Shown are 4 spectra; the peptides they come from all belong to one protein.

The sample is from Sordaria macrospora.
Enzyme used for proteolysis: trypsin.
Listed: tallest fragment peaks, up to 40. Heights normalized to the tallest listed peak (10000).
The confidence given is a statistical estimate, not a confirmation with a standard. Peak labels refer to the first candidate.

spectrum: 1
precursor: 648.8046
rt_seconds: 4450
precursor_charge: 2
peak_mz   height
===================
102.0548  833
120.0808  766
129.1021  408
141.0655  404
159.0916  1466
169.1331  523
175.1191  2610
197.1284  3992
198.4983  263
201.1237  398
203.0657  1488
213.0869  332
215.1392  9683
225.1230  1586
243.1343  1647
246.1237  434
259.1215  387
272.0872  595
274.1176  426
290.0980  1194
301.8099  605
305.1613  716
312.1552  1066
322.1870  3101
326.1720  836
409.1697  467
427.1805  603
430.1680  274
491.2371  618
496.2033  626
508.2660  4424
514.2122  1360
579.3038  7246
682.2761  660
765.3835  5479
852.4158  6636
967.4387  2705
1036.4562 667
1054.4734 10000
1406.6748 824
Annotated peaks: a1+ at 102.0548, Imm-F at 120.0808, Imm-W at 159.0916, y1+ at 175.1191, LS internal at 201.1237, SD internal at 203.0657, a2+ at 215.1392, b2-H2O+ at 225.1230, b2+ at 243.1343, SW-CO internal at 246.1237, SDS-H2O internal at 272.0872, SW internal at 274.1176, SDS internal at 290.0980, y2-NH3+ at 305.1613, b3-H2O+ at 312.1552, y2+ at 322.1870, b4-H2O+ at 427.1805, y3-NH3+ at 491.2371, y3+ at 508.2660, b5-H2O+ at 514.2122, y4+ at 579.3038, y5+ at 765.3835, y6+ at 852.4158, y7+ at 967.4387, y8-H2O+ at 1036.4562, y8+ at 1054.4734
Peptide candidates:
1. ELSDSWAWFR: 99%

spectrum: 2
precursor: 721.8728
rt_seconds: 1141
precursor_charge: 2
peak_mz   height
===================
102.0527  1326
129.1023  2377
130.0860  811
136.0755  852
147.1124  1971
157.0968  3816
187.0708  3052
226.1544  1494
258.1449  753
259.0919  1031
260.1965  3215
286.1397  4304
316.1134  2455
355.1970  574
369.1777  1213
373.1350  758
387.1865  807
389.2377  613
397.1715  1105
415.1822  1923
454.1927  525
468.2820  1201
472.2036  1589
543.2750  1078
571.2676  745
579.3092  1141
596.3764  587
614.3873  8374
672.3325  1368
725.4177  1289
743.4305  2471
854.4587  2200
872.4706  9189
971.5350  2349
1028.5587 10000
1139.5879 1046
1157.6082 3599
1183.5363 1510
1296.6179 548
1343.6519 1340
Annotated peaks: a2+ at 129.1023, y1-NH3+ at 130.0860, y1+ at 147.1124, b2+ at 157.0968, GE internal at 187.0708, PK internal at 226.1544, a3+ at 258.1449, EE internal at 259.0919, y2+ at 260.1965, b3+ at 286.1397, GEE internal at 316.1134, EPK internal at 355.1970, GEEG internal at 373.1350, a4+ at 387.1865, y3+ at 389.2377, b4-H2O+ at 397.1715, b4+ at 415.1822, b5-H2O+ at 454.1927, PKEL internal at 468.2820, b5+ at 472.2036, a6+ at 543.2750, b6+ at 571.2676, y10++ at 579.3092, y5-H2O+ at 596.3764, y5+ at 614.3873, y12++ at 672.3325, y6-H2O+ at 725.4177, y6+ at 743.4305, y7-H2O+ at 854.4587, y7+ at 872.4706, y8+ at 971.5350, y9+ at 1028.5587, y10-H2O+ at 1139.5879, y10+ at 1157.6082, b11+ at 1183.5363, b12+ at 1296.6179, y12+ at 1343.6519
Peptide candidates:
1. VGEEGVEEPKELK: 99%

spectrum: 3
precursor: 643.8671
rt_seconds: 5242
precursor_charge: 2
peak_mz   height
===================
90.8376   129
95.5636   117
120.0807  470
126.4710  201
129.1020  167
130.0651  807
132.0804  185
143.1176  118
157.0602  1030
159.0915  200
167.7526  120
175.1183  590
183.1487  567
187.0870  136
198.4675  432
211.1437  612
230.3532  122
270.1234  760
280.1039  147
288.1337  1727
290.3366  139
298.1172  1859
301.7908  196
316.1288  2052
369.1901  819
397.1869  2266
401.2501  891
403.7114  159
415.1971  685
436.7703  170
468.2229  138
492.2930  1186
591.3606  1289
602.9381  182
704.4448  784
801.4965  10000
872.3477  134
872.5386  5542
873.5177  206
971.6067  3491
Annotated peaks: Imm-F at 120.0807, Imm-W at 159.0915, y1+ at 175.1183, PL-CO internal at 183.1487, PL internal at 211.1437, a2+ at 288.1337, b2-H2O+ at 298.1172, b2+ at 316.1288, b3-H2O+ at 397.1869, y7++ at 401.2501, b3+ at 415.1971, y8++ at 436.7703, b4-H2O+ at 468.2229, y4+ at 492.2930, y5+ at 591.3606, y6+ at 704.4448, y7+ at 801.4965, y8+ at 872.5386, y9+ at 971.6067
Peptide candidates:
1. EWVAPLVGFIR: 99%

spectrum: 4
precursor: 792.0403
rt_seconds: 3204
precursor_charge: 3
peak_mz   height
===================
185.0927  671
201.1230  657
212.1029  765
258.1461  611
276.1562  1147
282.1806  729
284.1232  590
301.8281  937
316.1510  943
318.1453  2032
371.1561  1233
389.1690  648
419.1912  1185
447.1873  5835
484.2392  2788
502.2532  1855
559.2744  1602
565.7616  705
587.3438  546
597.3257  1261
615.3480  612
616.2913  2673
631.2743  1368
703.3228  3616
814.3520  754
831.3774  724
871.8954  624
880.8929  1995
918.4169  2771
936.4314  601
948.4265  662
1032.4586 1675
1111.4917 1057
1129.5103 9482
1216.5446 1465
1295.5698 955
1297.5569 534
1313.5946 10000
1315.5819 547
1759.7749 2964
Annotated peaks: PS internal at 185.0927, b2+ at 201.1230, PN internal at 212.1029, y2-H2O+ at 258.1461, y2+ at 276.1562, b3-H2O+ at 282.1806, PGE internal at 284.1232, SDI internal at 316.1510, PGY internal at 318.1453, SVSD internal at 389.1690, PGYE internal at 447.1873, b5-H2O+ at 484.2392, b5+ at 502.2532, y5+ at 559.2744, b6-H2O+ at 597.3257, y6+ at 616.2913, PGYEPS internal at 631.2743, y7+ at 703.3228, y8-NH3+ at 814.3520, y8+ at 831.3774, y9+ at 918.4169, y10+ at 1032.4586, y11-H2O+ at 1111.4917, y11+ at 1129.5103, y12+ at 1216.5446, y13-H2O+ at 1295.5698, y13+ at 1313.5946, y17+ at 1759.7749
Peptide candidates:
1. LSVSDIPGYEPSPNSQSGPGEEK: 99%

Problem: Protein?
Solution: Serine hydrolase domain-containing protein (SMACR_09108, A0A8S8ZE70).

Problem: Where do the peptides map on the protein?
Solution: LSVSDIPGYEPSPNSQSGPGEEK (151-173), ELSDSWAWFR (174-183), VGEEGVEEPKELK (224-236), EWVAPLVGFIR (366-376).

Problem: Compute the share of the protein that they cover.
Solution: A total of 57 of 398 residues (14%).